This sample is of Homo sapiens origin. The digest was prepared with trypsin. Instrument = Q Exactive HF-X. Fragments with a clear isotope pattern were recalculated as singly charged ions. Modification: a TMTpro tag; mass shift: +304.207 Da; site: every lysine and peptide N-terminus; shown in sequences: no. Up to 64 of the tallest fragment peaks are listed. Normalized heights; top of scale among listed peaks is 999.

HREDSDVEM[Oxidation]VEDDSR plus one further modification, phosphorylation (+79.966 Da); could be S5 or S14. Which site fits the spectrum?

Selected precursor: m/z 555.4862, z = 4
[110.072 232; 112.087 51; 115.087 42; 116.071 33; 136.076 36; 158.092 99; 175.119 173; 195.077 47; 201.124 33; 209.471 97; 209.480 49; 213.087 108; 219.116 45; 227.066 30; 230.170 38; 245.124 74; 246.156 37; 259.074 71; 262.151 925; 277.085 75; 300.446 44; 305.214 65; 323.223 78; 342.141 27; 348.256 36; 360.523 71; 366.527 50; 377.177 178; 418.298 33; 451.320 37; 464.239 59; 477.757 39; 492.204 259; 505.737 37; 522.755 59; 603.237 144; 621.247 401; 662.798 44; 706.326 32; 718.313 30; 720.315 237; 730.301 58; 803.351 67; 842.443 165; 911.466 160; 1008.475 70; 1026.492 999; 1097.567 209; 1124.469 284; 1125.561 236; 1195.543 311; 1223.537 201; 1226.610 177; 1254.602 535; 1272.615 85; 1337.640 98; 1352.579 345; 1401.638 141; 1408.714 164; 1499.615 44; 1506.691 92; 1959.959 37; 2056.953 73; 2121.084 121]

S5 fits y2 at 262.151, y5 at 621.247 and b8 at 1352.579; the alternative, S14, fails to. Modified at S5: HREDS[Phospho]DVEM[Oxidation]VEDDSR.

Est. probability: 99%
Peak assignments: immonium H = 110.07 | immonium R-NH3 = 112.09 | y1-NH3 = 158.09 | y1 = 175.12 | y2-NH3 = 245.12 | internal EM[Oxidation]-H2O = 259.07 | y2 = 262.15 | internal EM[Oxidation] = 277.09 | tag ion = 305.21 | y3 = 377.18 | y4 = 492.20 | y5-H2O = 603.24 | y5 = 621.25 | y6 = 720.32 | y7-CH4SO = 803.35 | b4 = 842.44 | b5-H3PO4 = 911.47 | b6-H3PO4 = 1026.49 | b6 = 1124.47 | b7-H3PO4 = 1125.56 | a7 = 1195.54 | b7 = 1223.54 | b8-H3PO4 = 1254.60 | b8 = 1352.58 | b9-H3PO4 = 1401.64 | b9 = 1499.62